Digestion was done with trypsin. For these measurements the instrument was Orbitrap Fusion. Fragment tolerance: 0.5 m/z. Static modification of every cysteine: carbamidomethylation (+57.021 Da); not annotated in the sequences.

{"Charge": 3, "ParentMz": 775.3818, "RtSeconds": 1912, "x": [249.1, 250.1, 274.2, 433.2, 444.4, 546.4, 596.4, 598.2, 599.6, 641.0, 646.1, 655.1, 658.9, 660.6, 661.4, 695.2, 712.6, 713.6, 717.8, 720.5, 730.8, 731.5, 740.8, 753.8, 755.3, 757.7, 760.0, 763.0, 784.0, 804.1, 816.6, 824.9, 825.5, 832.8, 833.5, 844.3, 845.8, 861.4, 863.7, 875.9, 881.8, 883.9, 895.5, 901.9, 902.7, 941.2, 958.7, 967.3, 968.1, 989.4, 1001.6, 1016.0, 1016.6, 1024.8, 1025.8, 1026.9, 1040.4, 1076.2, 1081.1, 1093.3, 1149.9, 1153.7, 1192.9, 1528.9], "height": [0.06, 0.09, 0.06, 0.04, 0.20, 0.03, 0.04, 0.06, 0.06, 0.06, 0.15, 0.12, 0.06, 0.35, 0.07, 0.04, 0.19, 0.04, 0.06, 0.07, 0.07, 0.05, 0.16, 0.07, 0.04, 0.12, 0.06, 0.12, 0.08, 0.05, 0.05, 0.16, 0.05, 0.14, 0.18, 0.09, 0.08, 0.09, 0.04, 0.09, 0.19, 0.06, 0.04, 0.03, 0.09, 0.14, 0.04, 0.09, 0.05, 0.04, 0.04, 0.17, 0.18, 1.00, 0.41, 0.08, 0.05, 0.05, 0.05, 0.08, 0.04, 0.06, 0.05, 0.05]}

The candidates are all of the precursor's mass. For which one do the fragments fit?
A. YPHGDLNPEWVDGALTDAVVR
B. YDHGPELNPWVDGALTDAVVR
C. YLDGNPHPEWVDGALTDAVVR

C. Ion matches (b and y): 14 for A, 14 for B and 17 for C.

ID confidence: 0.99
Peak labels:
y2 274.2
y4 444.4
y6 660.6
y8 844.3
y10 1016.6
y16²⁺ 881.8
y18²⁺ 967.3
y19²⁺ 1024.8
y20²⁺ 1081.1
b11²⁺ 655.1
b12²⁺ 712.6
b13²⁺ 740.8
b17²⁺ 941.2
b5-NH3 546.4
b10-H2O²⁺ 596.4
b11-H2O²⁺ 646.1
y15²⁺ or b15²⁺ 832.8
y19-H2O²⁺ or y19-NH3²⁺ 1016.0
y6 13C 661.4